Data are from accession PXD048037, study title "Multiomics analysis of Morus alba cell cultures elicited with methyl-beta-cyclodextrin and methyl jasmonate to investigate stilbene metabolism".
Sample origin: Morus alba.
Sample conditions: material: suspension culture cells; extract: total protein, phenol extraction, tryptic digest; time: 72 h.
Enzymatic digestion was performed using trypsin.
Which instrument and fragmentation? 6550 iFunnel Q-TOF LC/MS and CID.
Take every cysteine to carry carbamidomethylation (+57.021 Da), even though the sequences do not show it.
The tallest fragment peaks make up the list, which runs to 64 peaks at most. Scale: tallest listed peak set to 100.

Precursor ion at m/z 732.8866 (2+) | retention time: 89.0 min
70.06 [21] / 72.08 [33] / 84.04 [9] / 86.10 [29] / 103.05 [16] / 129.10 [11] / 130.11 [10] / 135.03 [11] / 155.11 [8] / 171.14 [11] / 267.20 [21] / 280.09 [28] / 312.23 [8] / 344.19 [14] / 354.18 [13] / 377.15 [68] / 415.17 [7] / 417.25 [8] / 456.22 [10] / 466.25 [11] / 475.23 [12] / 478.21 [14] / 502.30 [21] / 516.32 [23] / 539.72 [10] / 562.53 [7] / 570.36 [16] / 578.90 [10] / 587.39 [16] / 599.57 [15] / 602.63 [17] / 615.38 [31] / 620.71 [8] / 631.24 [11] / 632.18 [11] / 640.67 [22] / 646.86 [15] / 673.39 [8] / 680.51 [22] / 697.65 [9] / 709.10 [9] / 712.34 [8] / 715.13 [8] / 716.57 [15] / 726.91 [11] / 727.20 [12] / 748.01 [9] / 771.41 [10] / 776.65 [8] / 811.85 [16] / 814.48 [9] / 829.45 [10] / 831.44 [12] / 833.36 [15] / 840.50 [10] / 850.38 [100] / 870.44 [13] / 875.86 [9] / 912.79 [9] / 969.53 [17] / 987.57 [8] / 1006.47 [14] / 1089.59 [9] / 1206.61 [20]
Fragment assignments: 280.09 = y2, 377.15 = y3, 850.38 = y8, 1006.47 = y10, 312.23 = b3, 516.32 = b5, 615.38 = b6, 840.50 = b9, 987.57 = b10, 587.39 = a6, 417.25 = VLFG internal, 70.06 = imm P, 72.08 = imm V, 86.10 = imm L/I
Candidate peptides:
1. VVLFGVPGAFTPTC - almost certain, 99%
Mods: only the fixed ones | Molecular formula: C69H105N15O18S | Calculated mass: 1463.7483 Da | Precursor error: +7.1 ppm | Intensity explained: 40% | Bond coverage: 8 of 13 | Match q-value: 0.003 | Measured neutral mass: 1463.759 Da | Residues the ladder does not order: V1-L3, P7-A9, T13-C14